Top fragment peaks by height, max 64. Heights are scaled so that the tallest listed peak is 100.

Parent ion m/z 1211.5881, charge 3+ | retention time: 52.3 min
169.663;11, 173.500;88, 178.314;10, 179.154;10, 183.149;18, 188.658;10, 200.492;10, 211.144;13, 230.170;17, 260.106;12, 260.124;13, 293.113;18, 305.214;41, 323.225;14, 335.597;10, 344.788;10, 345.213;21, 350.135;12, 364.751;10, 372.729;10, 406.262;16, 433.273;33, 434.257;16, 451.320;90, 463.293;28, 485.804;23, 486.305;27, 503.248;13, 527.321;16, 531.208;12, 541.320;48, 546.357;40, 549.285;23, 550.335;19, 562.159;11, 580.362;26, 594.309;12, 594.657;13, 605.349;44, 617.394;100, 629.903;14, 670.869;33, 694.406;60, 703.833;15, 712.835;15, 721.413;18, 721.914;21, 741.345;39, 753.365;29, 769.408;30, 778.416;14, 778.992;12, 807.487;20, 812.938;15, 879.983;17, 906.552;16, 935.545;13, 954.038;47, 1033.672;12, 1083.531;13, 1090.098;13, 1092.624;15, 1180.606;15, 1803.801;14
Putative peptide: [+304.2071]-QLAPGM[+15.9949]VQQMQSVC[+57.0215]SDC[+57.0215]NGEGEVINEK[+304.2071]
ID confidence: 65%
Other contenders: [+304.2071]-QLAPGMVQQM[+15.9949]QSVC[+57.0215]SDC[+57.0215]NGEGEVINEK[+304.2071], 25%
These differ only in where the modification sits.
Protein: DnaJ homolog subfamily A member 2 (Dnaja2, O35824); Species: Rattus norvegicus; Neutral mass: 3631.742 Da
Matched peaks for the first candidate:
y1: 451.320
y2: 580.362
y3: 694.406
y4: 807.487
y5: 906.552
y7: 1092.624
b1: 433.273
b2: 546.357
b3: 617.394
intact tag: 305.214

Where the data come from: organism=Rattus norvegicus. Experimental condition: material: whole brain. Digested with trypsin. The spectra come from Orbitrap Fusion, and fragmentation was by HCD.